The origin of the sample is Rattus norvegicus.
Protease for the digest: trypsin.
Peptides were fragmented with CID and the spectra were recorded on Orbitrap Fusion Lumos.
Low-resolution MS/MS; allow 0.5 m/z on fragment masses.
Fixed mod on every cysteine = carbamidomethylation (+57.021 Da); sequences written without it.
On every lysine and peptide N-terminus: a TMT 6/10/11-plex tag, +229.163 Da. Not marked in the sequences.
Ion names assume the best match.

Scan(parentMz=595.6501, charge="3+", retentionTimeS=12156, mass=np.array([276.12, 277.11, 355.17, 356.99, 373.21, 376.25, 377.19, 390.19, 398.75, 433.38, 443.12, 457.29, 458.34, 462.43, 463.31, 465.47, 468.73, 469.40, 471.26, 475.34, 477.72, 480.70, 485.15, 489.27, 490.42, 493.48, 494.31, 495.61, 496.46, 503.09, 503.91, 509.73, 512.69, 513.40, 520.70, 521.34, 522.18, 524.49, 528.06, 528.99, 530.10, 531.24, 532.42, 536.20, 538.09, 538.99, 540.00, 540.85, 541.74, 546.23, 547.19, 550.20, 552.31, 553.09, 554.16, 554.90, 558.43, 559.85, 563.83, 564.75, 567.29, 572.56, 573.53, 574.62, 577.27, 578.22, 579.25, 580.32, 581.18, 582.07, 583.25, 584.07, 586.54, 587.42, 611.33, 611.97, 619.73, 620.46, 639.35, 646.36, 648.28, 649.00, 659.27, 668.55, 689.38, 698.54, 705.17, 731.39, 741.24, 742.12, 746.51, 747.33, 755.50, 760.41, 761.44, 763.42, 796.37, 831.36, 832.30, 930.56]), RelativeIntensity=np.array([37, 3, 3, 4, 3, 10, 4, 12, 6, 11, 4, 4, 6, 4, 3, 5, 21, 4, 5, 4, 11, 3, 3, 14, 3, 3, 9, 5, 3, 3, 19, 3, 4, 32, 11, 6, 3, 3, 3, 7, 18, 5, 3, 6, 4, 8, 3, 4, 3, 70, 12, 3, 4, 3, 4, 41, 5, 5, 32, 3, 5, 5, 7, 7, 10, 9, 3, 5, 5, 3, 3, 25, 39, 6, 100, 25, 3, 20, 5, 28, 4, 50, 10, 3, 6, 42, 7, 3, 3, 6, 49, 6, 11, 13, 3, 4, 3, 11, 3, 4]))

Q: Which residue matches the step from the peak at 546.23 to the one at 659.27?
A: The separation is 113.04, consistent with leucine or isoleucine (L/I) at residue mass 113.08.

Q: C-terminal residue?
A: Cysteine, symbol C.

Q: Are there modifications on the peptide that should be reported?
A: No, none to report.

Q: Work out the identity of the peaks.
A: 276.12 is y2 +PC, 390.19 is y3 +N, 489.27 is y4 +V, 546.23 is y5 +G, 659.27 is y6 +L, 760.41 is y7 +T, 831.36 is y8 +A, 458.34 is b2 +DI, 477.72 is b7++, 513.40 is b8++ +A, 563.83 is b9++ +T, 620.46 is b10++ +L, 649.00 is b11++ +G, 698.54 is b12++ +V, 755.50 is b13++ +N, 554.90 is b9-H2O++, 611.33 is b10-H2O++, 746.51 is b13-H2O++, 490.42 is y4 isotope, 547.19 is y5 isotope, 761.44 is y7 isotope, 832.30 is y8 isotope

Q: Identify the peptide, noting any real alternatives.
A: DIPLQSAATLGVNPC
Estimated probability: 99%